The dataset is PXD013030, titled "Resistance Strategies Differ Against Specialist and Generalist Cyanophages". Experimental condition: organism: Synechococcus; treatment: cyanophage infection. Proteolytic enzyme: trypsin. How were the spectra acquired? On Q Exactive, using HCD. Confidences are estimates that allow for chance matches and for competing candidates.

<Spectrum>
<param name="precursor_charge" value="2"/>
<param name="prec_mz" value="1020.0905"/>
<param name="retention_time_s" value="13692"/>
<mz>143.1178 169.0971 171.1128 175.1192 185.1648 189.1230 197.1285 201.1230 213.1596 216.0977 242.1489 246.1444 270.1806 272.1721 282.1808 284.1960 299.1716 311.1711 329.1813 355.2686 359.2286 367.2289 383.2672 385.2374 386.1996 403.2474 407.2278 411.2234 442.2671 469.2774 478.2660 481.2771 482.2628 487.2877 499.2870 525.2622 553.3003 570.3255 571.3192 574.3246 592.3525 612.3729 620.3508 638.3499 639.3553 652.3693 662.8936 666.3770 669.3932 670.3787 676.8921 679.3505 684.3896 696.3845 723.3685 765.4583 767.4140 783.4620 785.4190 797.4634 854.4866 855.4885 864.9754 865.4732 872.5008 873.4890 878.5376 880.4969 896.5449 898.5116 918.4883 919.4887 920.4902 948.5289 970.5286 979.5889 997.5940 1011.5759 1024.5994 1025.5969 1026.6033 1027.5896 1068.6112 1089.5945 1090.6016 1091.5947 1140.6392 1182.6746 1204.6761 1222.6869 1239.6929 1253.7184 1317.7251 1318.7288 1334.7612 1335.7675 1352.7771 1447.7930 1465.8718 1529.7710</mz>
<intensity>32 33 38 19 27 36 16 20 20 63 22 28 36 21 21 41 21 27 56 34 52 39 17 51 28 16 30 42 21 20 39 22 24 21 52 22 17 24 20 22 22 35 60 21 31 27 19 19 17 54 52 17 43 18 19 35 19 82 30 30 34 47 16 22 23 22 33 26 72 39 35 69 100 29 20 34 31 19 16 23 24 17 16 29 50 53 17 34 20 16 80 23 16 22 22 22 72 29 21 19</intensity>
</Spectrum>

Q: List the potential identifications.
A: VIGLGTELLTGQGILSQIGLG (prob. 0.99)

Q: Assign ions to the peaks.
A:
171.11	y2-H2O
185.16	a2
189.12	y2
213.16	b2
246.14	y3
270.18	b3
284.20	internal-IGL
299.17	internal-QGI
311.17	internal-LSQ-H2O
329.18	internal-LSQ
355.27	a4
359.23	y4
383.27	b4
442.27	internal-ILSQ
487.29	y5
574.32	y6
652.37	b7-H2O
669.39	y7-H2O
670.38	b7
783.46	b8
878.54	b9-H2O
896.54	b9
979.59	b10-H2O
997.59	b10
1011.58	parent-NH3++
1182.67	b12
1239.69	b13
1334.76	b14-H2O
1335.77	b14-H2O isotope
1352.78	b14
1465.87	b15